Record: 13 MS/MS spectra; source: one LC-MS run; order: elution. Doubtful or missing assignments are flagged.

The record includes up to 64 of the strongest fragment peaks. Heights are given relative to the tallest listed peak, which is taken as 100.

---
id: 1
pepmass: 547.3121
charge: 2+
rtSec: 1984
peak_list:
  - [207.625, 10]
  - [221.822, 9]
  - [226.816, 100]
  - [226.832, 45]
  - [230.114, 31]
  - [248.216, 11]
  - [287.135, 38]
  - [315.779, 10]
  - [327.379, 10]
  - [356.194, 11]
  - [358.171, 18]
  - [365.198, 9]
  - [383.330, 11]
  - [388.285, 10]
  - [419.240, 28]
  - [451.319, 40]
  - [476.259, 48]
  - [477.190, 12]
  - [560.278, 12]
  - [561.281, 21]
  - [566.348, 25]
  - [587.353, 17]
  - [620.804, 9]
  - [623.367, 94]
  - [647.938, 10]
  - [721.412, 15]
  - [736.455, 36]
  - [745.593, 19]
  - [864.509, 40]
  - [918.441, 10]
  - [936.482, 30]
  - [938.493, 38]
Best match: TQGALGDK[+304.2071], 0.99
PTMs: a TMTpro tag on K8
Bond coverage: 6 of 7
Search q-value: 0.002
Precursor neutral mass: 1092.610 Da
Peak labels: y_1 451.319 | y_2 566.348 | y_3 623.367 | y_4 736.455 | y_6 864.509 | b_2 230.114 | b_3 287.135 | b_4 358.171

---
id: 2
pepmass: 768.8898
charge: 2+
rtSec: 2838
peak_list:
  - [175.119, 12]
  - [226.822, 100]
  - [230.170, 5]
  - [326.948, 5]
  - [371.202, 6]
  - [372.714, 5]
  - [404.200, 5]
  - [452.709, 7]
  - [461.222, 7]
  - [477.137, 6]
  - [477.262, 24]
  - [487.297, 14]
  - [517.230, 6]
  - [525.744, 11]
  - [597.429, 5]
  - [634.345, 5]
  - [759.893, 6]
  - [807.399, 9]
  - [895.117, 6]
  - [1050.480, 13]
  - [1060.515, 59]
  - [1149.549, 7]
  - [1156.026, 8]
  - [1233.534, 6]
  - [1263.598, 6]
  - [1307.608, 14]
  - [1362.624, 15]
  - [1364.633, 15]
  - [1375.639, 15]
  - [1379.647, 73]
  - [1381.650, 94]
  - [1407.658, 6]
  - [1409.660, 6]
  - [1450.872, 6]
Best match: [+304.2071]-GDW[+15.9949]QNEVNVR, 0.75
Precursor neutral mass: 1535.765 Da
Peak labels: y_1 175.119 | y_4 487.297 | y_8 1060.515 | b_2 477.262 | b_4 807.399 | b_6 1050.480 | b_7 1149.549 | b_8 1263.598 | y_3-NH3 371.202

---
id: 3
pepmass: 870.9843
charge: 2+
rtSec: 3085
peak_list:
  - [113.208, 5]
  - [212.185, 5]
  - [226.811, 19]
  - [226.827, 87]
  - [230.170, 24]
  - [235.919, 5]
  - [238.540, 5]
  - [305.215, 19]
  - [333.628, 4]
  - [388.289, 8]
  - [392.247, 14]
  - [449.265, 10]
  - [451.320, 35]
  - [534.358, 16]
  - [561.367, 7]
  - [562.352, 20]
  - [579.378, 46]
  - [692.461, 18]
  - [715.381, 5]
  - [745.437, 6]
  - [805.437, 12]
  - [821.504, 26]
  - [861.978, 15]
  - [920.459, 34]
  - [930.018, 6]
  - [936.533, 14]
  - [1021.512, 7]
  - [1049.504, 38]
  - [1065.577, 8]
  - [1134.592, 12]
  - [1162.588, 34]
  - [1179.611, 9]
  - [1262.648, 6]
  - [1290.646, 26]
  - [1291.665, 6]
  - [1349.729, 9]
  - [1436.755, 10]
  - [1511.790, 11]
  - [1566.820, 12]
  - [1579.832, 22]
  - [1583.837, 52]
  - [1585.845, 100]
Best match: [+304.2071]-SGLNEDEIQK[+304.2071], 0.99
PTMs: a TMTpro tag on the N-terminus and a TMTpro tag on K10
Bond coverage: 9 of 9
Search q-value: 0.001
Precursor neutral mass: 1739.954 Da
Peak labels: y_1 451.320 | y_2 579.378 | y_3 692.461 | y_4 821.504 | y_5 936.533 | y_6 1065.577 | y_7 1179.611 | y_9 1349.729 | b_1 392.247 | b_2 449.265 | b_3 562.352 | b_5 805.437 | b_6 920.459 | b_7 1049.504 | b_8 1162.588 | b_9 1290.646 | y_2-H2O 561.367 | a_3 534.358 | a_7 1021.512 | a_8 1134.592 | a_9 1262.648 | precursor-H2O(2+) 861.978 | intact tag 305.215

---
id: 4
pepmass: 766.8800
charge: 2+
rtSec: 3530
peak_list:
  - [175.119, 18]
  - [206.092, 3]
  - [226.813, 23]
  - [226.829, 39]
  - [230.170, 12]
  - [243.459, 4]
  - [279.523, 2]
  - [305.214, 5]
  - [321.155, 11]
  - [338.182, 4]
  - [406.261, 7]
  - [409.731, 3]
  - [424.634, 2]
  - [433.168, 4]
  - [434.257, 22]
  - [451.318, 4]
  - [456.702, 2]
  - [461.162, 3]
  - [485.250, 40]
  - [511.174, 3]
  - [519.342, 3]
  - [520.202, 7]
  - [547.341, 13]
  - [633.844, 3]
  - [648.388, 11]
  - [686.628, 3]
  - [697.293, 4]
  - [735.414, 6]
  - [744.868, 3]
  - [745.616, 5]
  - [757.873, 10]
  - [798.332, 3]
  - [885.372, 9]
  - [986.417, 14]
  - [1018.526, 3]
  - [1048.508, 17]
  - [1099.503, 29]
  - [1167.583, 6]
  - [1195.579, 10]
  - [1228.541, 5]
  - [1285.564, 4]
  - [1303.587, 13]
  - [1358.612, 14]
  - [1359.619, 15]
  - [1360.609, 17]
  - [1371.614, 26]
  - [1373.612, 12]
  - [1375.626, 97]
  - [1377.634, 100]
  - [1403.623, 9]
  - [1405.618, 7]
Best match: [+304.2071]-EITSTD[-18.0106]DFYR, 0.40 / [+304.2071]-EITSTDD[-18.0106]FYR, 0.40 / [+304.2071]-EITST[-18.0106]DDFYR, 0.10
The site of the modification is ambiguous.
Precursor neutral mass: 1531.745 Da
Peak labels, taking the likeliest candidate: y_1 175.119 | y_2 338.182 | y_3 485.250 | y_5 697.293 | y_6 798.332 | y_7 885.372 | y_8 986.417 | y_9 1099.503 | b_1 434.257 | b_2 547.341 | b_3 648.388 | b_4 735.414 | b_7 1048.508 | b_8 1195.579 | y_2-NH3 321.155 | a_1 406.261 | a_2 519.342 | a_8 1167.583 | precursor-H2O(2+) 757.873 | int. TD[-18.0106]DF 461.162 | intact tag 305.214

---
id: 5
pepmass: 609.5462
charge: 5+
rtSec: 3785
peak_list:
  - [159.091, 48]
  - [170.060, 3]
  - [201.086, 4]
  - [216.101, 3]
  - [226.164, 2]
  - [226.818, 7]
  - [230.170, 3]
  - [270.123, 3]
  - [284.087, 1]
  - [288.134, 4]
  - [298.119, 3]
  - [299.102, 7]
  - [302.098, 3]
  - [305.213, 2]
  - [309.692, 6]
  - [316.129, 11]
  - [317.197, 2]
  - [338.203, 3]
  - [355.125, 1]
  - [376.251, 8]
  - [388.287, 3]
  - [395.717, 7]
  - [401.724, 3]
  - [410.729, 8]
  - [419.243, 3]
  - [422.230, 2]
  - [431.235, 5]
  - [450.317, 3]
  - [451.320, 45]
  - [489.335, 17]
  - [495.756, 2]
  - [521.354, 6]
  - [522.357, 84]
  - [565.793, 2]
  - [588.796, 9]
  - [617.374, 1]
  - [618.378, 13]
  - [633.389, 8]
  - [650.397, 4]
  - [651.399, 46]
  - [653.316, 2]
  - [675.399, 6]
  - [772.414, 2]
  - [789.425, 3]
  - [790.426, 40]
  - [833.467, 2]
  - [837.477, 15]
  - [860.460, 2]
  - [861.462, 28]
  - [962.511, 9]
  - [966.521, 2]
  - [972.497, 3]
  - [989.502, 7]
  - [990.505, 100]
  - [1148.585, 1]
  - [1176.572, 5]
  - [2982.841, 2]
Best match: unknown
Precursor neutral mass: 3042.695 Da

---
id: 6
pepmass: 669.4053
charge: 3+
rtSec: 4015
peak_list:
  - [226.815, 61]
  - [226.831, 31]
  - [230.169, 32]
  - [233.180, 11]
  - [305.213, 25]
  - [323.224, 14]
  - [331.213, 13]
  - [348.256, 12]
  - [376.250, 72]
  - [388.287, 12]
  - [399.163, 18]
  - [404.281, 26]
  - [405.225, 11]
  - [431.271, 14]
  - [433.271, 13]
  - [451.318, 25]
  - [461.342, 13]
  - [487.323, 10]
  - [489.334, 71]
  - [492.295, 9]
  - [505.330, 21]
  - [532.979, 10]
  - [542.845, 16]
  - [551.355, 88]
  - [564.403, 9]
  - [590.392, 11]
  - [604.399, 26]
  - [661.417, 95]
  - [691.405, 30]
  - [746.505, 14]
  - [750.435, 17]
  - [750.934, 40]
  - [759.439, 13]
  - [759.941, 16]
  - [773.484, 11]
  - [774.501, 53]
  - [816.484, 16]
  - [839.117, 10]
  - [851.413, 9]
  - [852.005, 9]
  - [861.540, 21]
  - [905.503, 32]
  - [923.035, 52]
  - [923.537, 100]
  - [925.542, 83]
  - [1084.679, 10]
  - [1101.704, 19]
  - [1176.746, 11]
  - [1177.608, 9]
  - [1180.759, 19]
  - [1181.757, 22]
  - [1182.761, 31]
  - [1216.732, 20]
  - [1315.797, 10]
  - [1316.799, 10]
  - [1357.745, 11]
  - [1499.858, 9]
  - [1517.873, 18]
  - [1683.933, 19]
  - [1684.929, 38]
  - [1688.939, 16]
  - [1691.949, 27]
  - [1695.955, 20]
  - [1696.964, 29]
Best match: [+304.2071]-AIW[+15.9949]VDQGPVLK[+304.2071]R, 0.90
PTMs: a TMTpro tag on the N-terminus, oxidation on W3 and a TMTpro tag on K11
Bond coverage: 6 of 11
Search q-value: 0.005
Precursor neutral mass: 2005.194 Da
Peak labels: y_6(2+) 487.323 | y_7 1101.704 | y_7(2+) 551.355 | y_8 1216.732 | y_9 1315.797 | y_10 1517.873 | y_10(2+) 759.439 | b_1 376.250 | b_2 489.334 | b_3 691.405 | b_5 905.503 | y_2-NH3 590.392 | y_7-NH3 1084.679 | y_7-NH3(2+) 542.845 | y_10-H2O 1499.858 | y_10-H2O(2+) 750.435 | a_1 348.256 | a_2 461.342 | intact tag 305.213 | y_10(2+)+i 759.941 | y_9+i 1316.799

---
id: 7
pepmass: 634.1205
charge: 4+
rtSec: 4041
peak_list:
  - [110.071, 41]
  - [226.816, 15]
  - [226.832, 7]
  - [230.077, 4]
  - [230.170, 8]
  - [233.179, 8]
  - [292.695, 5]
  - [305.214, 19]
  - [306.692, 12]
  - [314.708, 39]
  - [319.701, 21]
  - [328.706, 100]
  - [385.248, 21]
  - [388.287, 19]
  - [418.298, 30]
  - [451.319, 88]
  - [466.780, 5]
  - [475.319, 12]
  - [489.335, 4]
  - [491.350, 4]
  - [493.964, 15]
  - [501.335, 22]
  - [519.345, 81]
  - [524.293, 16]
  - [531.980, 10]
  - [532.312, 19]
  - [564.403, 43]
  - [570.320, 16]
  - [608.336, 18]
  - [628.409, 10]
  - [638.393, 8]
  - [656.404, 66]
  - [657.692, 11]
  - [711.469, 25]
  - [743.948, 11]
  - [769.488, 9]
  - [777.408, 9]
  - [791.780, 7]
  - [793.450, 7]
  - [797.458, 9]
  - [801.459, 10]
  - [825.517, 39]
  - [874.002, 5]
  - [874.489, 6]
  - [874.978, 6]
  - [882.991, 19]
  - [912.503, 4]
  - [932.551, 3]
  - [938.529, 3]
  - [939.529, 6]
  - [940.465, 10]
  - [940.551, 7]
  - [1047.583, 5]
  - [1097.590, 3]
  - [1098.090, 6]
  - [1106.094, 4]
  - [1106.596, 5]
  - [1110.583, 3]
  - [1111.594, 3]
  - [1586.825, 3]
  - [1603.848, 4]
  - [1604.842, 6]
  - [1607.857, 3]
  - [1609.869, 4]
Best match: [+304.2071]-LTHIYDK[+304.2071]NN[+0.9840]NFLK[+304.2071], 0.80 / [+304.2071]-LTHIYDK[+304.2071]NNN[+0.9840]FLK[+304.2071], 0.15
The site of the modification is ambiguous.
Precursor neutral mass: 2532.453 Da
Peak labels, taking the likeliest candidate: y_1 451.319 | y_2 564.403 | y_3 711.469 | y_4 825.517 | y_7(2+) 743.948 | y_8(2+) 801.459 | y_9(2+) 882.991 | y_10(2+) 939.529 | b_1 418.298 | b_2 519.345 | b_3 656.404 | b_3(2+) 328.706 | b_4 769.488 | b_4(2+) 385.248 | b_5 932.551 | b_5(2+) 466.780 | b_6 1047.583 | b_6(2+) 524.293 | b_7(3+) 493.964 | b_8(2+) 797.458 | b_8(3+) 531.980 | b_9(3+) 570.320 | b_10(3+) 608.336 | b_2-H2O 501.335 | b_3-H2O 638.393 | b_3-H2O(2+) 319.701 | a_2 491.350 | a_3 628.409 | int. NN[+0.9840] 230.077 | int. DK[+304.2071]NN[+0.9840] 777.408 | imm. H 110.071 | intact tag 305.214 | b_8(3+)+i 532.312

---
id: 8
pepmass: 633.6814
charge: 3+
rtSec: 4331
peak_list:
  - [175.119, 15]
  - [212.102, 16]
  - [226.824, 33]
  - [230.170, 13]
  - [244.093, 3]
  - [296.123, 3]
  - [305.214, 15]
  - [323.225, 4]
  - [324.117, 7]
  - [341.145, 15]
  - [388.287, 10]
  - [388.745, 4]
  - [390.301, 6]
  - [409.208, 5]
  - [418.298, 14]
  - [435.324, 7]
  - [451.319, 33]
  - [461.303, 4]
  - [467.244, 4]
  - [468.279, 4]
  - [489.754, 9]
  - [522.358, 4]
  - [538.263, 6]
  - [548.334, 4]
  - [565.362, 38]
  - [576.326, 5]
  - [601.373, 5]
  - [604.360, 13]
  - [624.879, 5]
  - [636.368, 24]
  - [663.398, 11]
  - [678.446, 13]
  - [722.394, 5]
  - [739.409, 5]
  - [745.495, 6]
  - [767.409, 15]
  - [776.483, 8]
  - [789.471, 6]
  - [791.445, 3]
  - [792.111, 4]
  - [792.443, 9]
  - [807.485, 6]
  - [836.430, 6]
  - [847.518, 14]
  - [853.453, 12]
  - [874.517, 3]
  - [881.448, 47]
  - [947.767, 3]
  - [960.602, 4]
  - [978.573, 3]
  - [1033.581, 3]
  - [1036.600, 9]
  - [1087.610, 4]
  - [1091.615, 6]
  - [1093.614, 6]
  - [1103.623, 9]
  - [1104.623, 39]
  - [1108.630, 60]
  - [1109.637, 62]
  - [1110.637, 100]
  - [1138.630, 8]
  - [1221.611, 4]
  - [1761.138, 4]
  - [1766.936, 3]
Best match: [+304.2071]-IW[+31.9898]MNPNELNK[+304.2071], 0.90
PTMs: a TMTpro tag on the N-terminus, dioxidation on W2 and a TMTpro tag on K10
Bond coverage: 8 of 9
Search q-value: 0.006
Precursor neutral mass: 1898.022 Da
Peak labels: y_1 451.319 | y_2 565.362 | y_3 678.446 | y_4 807.485 | b_1 418.298 | b_2 636.368 | b_3 767.409 | b_4 881.448 | y_2-NH3 548.334 | y_4-H2O 789.471 | a_1 390.301 | a_3 739.409 | a_4 853.453 | int. PNE 341.145 | intact tag 305.214

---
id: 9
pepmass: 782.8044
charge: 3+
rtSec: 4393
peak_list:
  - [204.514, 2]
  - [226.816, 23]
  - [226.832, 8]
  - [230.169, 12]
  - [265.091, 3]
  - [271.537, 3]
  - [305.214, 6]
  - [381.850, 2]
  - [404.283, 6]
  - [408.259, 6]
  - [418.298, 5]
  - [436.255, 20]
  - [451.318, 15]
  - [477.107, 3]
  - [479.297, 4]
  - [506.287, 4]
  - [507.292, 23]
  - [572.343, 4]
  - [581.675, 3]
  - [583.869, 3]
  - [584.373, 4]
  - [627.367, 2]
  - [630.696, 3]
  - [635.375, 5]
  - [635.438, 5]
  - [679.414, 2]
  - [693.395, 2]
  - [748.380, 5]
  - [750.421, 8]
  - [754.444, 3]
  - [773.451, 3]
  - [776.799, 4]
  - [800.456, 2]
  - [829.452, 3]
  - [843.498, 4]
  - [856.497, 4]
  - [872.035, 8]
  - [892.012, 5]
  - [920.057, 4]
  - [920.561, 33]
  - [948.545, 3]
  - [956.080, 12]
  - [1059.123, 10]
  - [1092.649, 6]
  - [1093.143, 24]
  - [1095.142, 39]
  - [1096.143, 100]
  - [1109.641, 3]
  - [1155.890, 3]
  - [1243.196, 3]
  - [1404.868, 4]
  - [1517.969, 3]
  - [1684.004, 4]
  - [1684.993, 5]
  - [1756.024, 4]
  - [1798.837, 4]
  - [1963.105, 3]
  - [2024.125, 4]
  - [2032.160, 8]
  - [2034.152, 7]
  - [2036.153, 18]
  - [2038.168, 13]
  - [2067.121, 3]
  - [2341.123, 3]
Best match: [+304.2071]-MAPPQISAEVLK[+304.2071]K[+304.2071] and a sodium ion in place of a proton (+21.982 Da), position not fixed by the fragments, 0.90
Precursor neutral mass: 2345.391 Da
Peak labels: y_1 451.318 | y_7 1404.868 | y_10(2+) 872.035 | y_11(2+) 920.561 | y_12(2+) 956.080 | b_1 436.255 | b_2 507.292 | b_5 829.452 | b_12(2+) 948.545 | a_1 408.259 | a_2 479.297 | precursor-H2O(3+) 776.799 | intact tag 305.214

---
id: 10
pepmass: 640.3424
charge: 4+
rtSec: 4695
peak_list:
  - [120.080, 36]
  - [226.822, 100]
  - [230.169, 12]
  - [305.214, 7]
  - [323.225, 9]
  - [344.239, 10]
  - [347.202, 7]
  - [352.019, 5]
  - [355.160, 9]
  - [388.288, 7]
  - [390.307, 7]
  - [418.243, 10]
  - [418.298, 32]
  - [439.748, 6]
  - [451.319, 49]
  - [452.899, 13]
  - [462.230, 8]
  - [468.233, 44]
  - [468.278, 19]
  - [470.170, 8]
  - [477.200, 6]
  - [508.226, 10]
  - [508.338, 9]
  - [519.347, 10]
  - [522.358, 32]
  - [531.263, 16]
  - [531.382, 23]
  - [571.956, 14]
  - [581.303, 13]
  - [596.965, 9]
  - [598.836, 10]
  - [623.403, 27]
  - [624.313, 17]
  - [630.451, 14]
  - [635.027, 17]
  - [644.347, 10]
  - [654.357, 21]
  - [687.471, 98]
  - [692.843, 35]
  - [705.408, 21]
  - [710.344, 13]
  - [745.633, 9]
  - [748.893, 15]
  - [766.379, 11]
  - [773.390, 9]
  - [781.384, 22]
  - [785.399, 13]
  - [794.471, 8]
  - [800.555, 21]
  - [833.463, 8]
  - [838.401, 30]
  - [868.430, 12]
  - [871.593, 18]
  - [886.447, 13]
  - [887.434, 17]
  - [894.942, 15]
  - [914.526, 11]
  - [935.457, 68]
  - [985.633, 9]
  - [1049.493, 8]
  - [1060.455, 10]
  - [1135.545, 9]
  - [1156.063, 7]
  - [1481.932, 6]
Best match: no confident match
Precursor neutral mass: 2557.340 Da

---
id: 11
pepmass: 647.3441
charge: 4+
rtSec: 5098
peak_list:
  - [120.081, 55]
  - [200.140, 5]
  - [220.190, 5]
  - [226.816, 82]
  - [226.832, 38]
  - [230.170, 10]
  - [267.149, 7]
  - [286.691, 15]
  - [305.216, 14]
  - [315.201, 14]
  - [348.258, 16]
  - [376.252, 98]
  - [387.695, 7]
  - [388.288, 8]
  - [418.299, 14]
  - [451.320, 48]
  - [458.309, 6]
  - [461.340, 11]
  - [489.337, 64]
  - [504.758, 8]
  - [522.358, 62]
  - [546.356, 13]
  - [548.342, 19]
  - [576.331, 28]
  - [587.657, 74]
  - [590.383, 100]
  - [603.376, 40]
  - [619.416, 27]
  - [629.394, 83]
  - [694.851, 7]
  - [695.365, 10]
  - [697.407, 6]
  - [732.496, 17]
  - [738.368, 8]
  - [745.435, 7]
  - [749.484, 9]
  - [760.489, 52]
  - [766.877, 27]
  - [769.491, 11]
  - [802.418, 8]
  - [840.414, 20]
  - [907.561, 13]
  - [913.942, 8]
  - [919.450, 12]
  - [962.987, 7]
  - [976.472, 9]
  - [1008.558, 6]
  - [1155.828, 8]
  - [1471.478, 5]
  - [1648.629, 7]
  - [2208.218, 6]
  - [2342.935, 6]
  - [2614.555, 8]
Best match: [+304.2071]-AITGIFFGSDTGNTENIAK[+304.2071] plus a sodium ion in place of a proton (+21.982 Da), site not determined, 0.90
Precursor neutral mass: 2585.347 Da
Peak labels: y_1 451.320 | y_2 522.358 | y_4 749.484 | y_10(2+) 694.851 | y_11(2+) 738.368 | y_12(2+) 766.877 | y_13(2+) 840.414 | y_14(2+) 913.942 | b_1 376.252 | b_2 489.337 | b_3 590.383 | b_5 760.489 | b_6 907.561 | b_4-H2O 629.394 | a_1 348.258 | a_2 461.340 | a_5 732.496 | imm. F 120.081 | intact tag 305.216

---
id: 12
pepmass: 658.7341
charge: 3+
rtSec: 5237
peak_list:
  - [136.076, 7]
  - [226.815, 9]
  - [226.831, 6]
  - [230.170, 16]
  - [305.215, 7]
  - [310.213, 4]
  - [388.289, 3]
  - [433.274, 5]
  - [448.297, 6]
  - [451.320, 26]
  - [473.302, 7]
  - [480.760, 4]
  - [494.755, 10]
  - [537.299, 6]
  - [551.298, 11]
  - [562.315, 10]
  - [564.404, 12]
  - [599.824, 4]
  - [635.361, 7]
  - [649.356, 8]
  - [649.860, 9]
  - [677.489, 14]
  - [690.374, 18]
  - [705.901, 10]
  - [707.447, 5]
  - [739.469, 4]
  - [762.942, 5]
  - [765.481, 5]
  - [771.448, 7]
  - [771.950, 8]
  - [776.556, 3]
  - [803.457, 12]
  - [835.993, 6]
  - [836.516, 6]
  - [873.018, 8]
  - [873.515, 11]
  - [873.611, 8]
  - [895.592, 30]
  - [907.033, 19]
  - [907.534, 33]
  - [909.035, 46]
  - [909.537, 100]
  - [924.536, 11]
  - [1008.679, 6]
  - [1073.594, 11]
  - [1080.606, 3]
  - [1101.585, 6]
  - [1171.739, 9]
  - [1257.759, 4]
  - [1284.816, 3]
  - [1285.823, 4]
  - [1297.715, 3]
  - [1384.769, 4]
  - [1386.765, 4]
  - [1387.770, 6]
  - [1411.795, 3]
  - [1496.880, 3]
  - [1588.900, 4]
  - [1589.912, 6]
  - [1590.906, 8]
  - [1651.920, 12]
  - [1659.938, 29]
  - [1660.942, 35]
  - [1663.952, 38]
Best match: no confident match
Precursor neutral mass: 1973.180 Da

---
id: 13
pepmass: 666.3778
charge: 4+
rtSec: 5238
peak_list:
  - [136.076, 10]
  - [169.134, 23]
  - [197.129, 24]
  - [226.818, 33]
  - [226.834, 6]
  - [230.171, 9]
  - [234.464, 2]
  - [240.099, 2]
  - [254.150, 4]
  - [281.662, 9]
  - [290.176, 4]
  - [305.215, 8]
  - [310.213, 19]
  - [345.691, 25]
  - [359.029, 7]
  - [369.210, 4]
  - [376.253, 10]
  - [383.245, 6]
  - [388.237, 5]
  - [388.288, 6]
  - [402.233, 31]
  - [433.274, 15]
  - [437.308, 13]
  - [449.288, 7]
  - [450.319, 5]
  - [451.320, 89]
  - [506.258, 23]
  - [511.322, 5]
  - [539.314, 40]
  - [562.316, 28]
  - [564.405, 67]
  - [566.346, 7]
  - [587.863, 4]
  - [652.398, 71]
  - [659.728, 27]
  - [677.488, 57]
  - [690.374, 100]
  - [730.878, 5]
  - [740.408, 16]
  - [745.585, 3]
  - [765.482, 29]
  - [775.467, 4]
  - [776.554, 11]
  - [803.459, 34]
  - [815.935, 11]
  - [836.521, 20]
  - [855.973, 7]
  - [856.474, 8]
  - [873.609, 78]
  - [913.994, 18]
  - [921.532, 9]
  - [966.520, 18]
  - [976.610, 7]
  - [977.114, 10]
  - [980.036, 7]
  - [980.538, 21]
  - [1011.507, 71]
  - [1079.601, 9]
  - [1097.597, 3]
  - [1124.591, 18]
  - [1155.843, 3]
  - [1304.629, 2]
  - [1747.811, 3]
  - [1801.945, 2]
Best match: [+304.2071]-AYILAPVGLNVGDTVISSDK[+304.2071] + a sodium ion in place of a proton (+21.982 Da) (site open), 0.45 / [+304.2071]-AYIIAPVGLNVGDTVLSSDK[+304.2071] and a sodium ion in place of a proton (+21.982 Da), position not fixed by the fragments, 0.45
These differ only by I and L, which have the same mass.
Precursor neutral mass: 2661.482 Da
Peak labels, taking the likeliest candidate: y_1 451.320 | y_2 566.346 | y_4 740.408 | y_11(2+) 730.878 | y_13(2+) 815.935 | y_15(2+) 913.994 | b_1 376.253 | b_2 539.314 | b_3 652.398 | b_4 765.482 | b_5 836.521 | a_2 511.322 | int. PVG 254.150 | imm. Y 136.076 | intact tag 305.215

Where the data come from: Cleavage enzyme: trypsin. Spectra from Orbitrap Fusion Lumos.